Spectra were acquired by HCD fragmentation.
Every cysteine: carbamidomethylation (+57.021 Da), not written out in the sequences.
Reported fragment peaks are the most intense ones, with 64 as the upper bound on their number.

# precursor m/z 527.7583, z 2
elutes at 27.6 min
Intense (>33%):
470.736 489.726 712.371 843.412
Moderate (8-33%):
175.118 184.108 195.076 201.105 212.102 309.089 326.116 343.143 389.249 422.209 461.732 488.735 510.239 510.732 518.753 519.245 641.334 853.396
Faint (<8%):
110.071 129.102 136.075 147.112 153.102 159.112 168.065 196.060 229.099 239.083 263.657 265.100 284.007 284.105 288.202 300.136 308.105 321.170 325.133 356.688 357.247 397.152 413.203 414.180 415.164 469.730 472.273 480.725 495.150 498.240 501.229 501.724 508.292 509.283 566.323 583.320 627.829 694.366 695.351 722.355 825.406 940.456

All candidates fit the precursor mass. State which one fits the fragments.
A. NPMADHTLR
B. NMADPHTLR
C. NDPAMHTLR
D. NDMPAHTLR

The answer is A.

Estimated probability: 0.99
Interpreted peaks: {"712.371": "y_6", "470.736": "y_8++", "843.412": "y_7", "641.334": "y_5", "519.245": "parent-NH3++", "422.209": "y_7++", "326.116": "b_3-NH3", "175.118": "y_1", "343.143": "b_3", "212.102": "b_2", "461.732": "y_8-H2O++", "201.105": "internal-PM-CO", "518.753": "parent-H2O++", "389.249": "y_3", "184.108": "a_2", "195.076": "b_2-NH3", "229.099": "internal-PM", "356.688": "y_6++", "694.366": "y_6-H2O", "940.456": "y_8", "325.133": "b_3-H2O", "288.202": "y_2", "263.657": "y_4++", "397.152": "b_4-NH3", "110.071": "imm(H)", "508.292": "y_4-H2O", "415.164": "internal-PMAD", "300.136": "internal-PMA", "321.170": "y_5++", "695.351": "y_6-NH3", "413.203": "y_7-H2O++", "414.180": "b_4", "509.283": "y_4-NH3", "825.406": "y_7-H2O"}